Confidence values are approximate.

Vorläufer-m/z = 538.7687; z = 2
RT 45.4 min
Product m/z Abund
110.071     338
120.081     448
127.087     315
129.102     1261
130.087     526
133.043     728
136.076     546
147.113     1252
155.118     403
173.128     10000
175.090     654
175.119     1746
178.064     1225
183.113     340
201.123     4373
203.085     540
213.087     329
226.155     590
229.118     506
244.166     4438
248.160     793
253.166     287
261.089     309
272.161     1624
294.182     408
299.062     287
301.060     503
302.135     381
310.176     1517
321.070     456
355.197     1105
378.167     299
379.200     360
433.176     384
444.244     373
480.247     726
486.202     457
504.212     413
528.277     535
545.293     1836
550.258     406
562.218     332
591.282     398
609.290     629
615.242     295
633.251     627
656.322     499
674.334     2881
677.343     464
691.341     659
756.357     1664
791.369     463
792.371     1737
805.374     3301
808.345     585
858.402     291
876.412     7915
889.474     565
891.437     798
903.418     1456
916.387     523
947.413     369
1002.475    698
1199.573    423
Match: SLAMETAEPK, very strong
Modified residues: none
Chemical formula: C45H77N11O17S
Share of listed intensity explained: 63%
From protein: Dynein regulatory complex subunit 7 (g.12606, A0A1B6EYQ7)
Order not shown by the fragments: S1-L2, A7-E8
Annotation:
y1-H2O: 129.10
y1-NH3: 130.09
y1: 147.11
a2: 173.13
internal AM-CO: 175.09
b2-H2O: 183.11
b2: 201.12
internal AM: 203.09
y2-H2O: 226.16
y2: 244.17
internal ME: 261.09
b3: 272.16
internal ETA: 302.14
y3-H2O: 355.20
internal AMET: 433.18
y4: 444.24
y5: 545.29
y6-H2O: 656.32
y6: 674.33
y7: 805.37
y8-H2O: 858.40
y8: 876.41
Probably mixed in: C(cam)C(cam)FETMTK (2+), giving y2 248.16, b2 321.07, y3 379.20, y4 480.25, y5 609.29, y6 756.36, y7 916.39

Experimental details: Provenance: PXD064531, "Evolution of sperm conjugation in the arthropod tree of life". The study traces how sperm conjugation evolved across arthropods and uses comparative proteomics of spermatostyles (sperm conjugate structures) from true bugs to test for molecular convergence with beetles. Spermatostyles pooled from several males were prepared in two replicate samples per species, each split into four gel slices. Spermatostyles microdissected from seminal vesicles, sperm removed, solubilised in Laemmli buffer, separated by SDS-PAGE into 4 slices, in-gel trypsin digestion; nanoLC C18 90 min gradient on Orbitrap Fusion Lumos, data-dependent top-20 CID MS/MS. The sample: organism: Cuerna striata; material: spermatostyles (pooled from several males); extract: SDS-PAGE gel slice, in-gel tryptic digest; fraction: gel slice 2. The proteins had been digested by trypsin. The peptides were measured on Orbitrap Fusion Lumos.